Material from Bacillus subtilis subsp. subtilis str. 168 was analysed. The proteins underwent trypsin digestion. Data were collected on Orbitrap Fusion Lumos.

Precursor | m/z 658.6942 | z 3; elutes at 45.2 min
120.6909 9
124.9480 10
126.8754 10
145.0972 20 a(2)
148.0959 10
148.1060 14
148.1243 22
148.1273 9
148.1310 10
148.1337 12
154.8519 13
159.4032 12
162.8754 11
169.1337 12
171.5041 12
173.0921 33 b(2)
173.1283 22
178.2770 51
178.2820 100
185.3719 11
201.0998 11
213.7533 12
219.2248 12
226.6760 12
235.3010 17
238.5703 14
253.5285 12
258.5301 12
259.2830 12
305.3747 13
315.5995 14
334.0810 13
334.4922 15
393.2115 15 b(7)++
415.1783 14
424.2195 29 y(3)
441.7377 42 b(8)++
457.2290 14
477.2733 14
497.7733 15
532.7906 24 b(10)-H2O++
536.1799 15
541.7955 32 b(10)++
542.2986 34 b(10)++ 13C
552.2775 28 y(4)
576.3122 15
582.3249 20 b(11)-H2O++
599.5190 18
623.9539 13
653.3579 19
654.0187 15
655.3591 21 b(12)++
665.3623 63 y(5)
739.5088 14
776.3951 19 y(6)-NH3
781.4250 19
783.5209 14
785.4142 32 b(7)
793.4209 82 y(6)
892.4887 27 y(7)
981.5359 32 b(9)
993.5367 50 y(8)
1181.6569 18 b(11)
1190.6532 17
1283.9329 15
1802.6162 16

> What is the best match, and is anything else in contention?
TALQNKEPVTVQIQNYK
How sure: 99%